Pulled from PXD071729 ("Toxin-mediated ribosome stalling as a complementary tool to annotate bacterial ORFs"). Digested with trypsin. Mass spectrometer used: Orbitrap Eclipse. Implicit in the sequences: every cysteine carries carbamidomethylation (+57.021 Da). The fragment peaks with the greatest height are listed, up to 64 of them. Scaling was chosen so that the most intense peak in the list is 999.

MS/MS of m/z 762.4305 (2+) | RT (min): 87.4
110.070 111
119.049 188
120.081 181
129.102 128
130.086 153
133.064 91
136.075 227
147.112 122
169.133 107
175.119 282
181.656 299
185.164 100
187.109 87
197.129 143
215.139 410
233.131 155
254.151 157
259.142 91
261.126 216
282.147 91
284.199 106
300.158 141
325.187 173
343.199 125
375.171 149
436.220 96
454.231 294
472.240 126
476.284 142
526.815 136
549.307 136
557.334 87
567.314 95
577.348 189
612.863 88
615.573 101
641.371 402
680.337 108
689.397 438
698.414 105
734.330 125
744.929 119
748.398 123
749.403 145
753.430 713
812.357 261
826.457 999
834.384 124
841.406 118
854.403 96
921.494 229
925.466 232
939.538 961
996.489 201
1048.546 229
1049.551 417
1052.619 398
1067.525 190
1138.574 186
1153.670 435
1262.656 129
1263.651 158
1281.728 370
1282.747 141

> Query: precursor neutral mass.
Applying (m/z − 1.00728) × 2 yields 1522.846 Da.

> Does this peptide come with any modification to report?
No reportable modification.

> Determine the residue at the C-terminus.
Residue: arginine (R).

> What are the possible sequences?
EIGATIIHNVITSR
Probability: 99%

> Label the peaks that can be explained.
110.070 = imm. H | 175.119 = y1 | 215.139 = a2 | 282.147 = b3-H2O | 300.158 = b3 | 343.199 = internal-IGAT | 454.231 = b5-H2O | 472.240 = b5 | 476.284 = y4 | 526.815 = y9(2+) | 557.334 = y5-H2O | 567.314 = b6-H2O | 577.348 = y10(2+) | 612.863 = y11(2+) | 641.371 = y12(2+) | 689.397 = y6 | 698.414 = b7 | 753.430 = prec-H2O(2+) | 826.457 = y7 | 939.538 = y8 | 1052.619 = y9 | 1153.670 = y10 | 1281.728 = y12